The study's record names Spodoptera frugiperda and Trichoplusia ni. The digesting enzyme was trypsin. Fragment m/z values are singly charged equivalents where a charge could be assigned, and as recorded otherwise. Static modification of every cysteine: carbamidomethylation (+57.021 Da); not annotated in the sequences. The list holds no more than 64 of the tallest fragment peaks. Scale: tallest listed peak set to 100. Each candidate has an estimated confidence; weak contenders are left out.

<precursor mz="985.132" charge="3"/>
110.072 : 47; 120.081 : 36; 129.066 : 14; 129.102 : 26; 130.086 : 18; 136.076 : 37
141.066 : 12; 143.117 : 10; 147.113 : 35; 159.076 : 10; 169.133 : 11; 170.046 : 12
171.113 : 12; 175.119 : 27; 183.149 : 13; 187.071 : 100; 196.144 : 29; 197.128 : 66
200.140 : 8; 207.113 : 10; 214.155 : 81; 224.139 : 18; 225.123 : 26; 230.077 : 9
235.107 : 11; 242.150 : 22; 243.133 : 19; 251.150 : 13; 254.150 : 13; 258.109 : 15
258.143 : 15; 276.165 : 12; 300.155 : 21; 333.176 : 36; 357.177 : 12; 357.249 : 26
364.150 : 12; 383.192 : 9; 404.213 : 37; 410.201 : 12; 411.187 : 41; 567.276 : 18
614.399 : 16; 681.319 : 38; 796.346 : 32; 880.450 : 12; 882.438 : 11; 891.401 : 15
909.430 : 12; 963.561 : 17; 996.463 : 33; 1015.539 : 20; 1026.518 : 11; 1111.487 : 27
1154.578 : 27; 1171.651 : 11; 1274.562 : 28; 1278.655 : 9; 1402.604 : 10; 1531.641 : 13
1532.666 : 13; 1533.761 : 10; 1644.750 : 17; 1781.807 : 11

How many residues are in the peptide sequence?
It has 25 residues.

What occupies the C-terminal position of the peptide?
K = lysine.

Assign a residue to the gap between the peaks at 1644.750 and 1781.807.
The residue mass of histidine (H) is 137.059, which matches the gap of 137.057.

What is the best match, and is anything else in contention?
1) QLGELENLFQHLEQYDSLDNYAGEK 0.99

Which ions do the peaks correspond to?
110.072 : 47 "H immonium"; 120.081 : 36 "F immonium"; 129.066 : 14 "int AG"; 129.102 : 26 "y_1-H2O"; 130.086 : 18 "y_1-NH3"; 136.076 : 37 "Y immonium"
141.066 : 12 "n/a"; 143.117 : 10 "int LG-CO"; 147.113 : 35 "y_1"; 159.076 : 10 "int GE-CO"; 169.133 : 11 "n/a"; 170.046 : 12 "n/a"
171.113 : 12 "int LG"; 175.119 : 27 "n/a"; 183.149 : 13 "n/a"; 187.071 : 100 "int GE"; 196.144 : 29 "n/a"; 197.128 : 66 "n/a"
200.140 : 8 "n/a"; 207.113 : 10 "int YA-CO"; 214.155 : 81 "a_2"; 224.139 : 18 "b_2-H2O"; 225.123 : 26 "b_2-NH3"; 230.077 : 9 "int DN"
235.107 : 11 "int YA"; 242.150 : 22 "b_2"; 243.133 : 19 "int EL"; 251.150 : 13 "int HL"; 254.150 : 13 "n/a"; 258.109 : 15 "int EQ"
258.143 : 15 "y_2-H2O"; 276.165 : 12 "n/a"; 300.155 : 21 "int LGE"; 333.176 : 36 "y_3"; 357.177 : 12 "int LEN"; 357.249 : 26 "n/a"
364.150 : 12 "n/a"; 383.192 : 9 "n/a"; 404.213 : 37 "y_4"; 410.201 : 12 "b_4-H2O"; 411.187 : 41 "b_4-NH3"; 567.276 : 18 "y_5"
614.399 : 16 "n/a"; 681.319 : 38 "y_6"; 796.346 : 32 "y_7"; 880.450 : 12 "n/a"; 882.438 : 11 "n/a"; 891.401 : 15 "y_15++"
909.430 : 12 "y_8"; 963.561 : 17 "n/a"; 996.463 : 33 "y_9"; 1015.539 : 20 "n/a"; 1026.518 : 11 "b_9-H2O"; 1111.487 : 27 "y_10"
1154.578 : 27 "b_10-H2O"; 1171.651 : 11 "n/a"; 1274.562 : 28 "y_11"; 1278.655 : 9 "n/a"; 1402.604 : 10 "y_12"; 1531.641 : 13 "y_13"
1532.666 : 13 "n/a"; 1533.761 : 10 "b_13-H2O"; 1644.750 : 17 "y_14"; 1781.807 : 11 "y_15"

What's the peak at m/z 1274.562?
At m/z 1274.562 the ion is y_11, which denotes the last 11 residues (YDSLDNYAGEK), charge 1+.

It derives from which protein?
UPF0489 protein C5orf22 (LOC118276885, A0A9R0DFL7, Spodoptera frugiperda), residues 229 to 253; it is shared, with other genes numbering 1.

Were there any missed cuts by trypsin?
There are none.

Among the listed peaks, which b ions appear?
b2.